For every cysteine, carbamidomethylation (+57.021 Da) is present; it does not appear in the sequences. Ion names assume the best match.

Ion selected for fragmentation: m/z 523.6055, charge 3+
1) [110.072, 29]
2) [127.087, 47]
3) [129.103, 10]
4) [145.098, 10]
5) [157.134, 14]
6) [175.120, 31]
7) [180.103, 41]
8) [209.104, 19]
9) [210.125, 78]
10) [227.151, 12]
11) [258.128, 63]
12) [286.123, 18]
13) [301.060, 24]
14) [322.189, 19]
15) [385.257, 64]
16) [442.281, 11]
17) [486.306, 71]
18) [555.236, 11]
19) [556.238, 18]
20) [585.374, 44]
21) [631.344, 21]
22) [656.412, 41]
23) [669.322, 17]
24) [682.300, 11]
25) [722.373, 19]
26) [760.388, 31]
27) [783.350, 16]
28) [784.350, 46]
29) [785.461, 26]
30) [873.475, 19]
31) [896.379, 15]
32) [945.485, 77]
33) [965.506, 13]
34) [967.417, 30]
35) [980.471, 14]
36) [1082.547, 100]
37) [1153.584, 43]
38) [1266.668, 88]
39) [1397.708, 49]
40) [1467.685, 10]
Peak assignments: 110.07 = H immonium, 175.12 = y1, 209.10 = int. AH, 286.12 = b2-NH3, 322.19 = int. LAH, 385.26 = y3, 486.31 = y4, 585.37 = y5, 656.41 = y6, 785.46 = y7, 896.38 = b7-NH3, 945.49 = y8, 967.42 = b8-NH3, 1082.55 = y9, 1153.58 = y10, 1266.67 = y11, 1397.71 = y12
Proposed peptide: K(+43.01)MLAHCEAVTPIR
Assignment confidence: 0.50
Lower-ranked matches: (+43.01)-KMLAHCEAVTPIR [0.40]
Measured neutral mass: 1567.795 Da

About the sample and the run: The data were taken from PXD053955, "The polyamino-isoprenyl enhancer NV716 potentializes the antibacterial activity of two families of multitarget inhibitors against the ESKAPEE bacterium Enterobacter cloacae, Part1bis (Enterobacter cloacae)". Organism(s): Enterobacter cloacae. The sample: strain: ATCC 23355; material: cell lysate; extract: streptavidin enrichment of click-labelled proteins. The enzyme used for digestion was trypsin. The mass spectrometer used for acquisition was Q Exactive Plus. Fragment m/z values are singly charged equivalents where a charge could be assigned, and as recorded otherwise.